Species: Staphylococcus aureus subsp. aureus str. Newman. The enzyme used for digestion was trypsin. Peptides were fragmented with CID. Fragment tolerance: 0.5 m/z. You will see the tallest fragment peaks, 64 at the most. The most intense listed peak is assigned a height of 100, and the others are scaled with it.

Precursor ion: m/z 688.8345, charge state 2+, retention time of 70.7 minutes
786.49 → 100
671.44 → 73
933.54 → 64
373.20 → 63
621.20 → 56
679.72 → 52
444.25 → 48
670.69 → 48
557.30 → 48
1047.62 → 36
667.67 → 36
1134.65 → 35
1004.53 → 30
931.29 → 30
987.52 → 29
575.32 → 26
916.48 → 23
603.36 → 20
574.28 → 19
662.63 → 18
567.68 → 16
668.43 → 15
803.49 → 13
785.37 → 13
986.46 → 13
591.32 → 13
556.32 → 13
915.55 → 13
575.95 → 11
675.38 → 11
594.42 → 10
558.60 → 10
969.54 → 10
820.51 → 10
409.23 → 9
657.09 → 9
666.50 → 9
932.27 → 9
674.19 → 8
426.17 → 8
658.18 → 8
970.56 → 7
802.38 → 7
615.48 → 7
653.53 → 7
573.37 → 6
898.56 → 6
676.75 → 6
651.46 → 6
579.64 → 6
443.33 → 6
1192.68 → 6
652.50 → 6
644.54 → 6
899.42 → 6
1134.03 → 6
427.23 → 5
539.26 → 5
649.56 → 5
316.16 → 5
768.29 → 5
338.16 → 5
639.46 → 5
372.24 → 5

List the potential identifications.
{"GNASNFTQLAGMR[+10.0083]": "99%"}

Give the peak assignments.
786.49,y7
933.54,y8
373.20,y3
679.72,prec-18^2
444.25,y4 or b5
557.30,y5
1047.62,y9
1134.65,y10
1004.53,b10
987.52,b10-17
916.48,b9-17 or y8-17
603.36,y11^2
574.28,b6-17
986.46,b10-18
591.32,b6
915.55,y8-18 or b9-18
675.38,b7-17
594.42,y11-18^2
820.51,b8
802.38,b8-18
573.37,b6-18
651.46,y12-18^2
1192.68,b12
539.26,y5-18
316.16,y2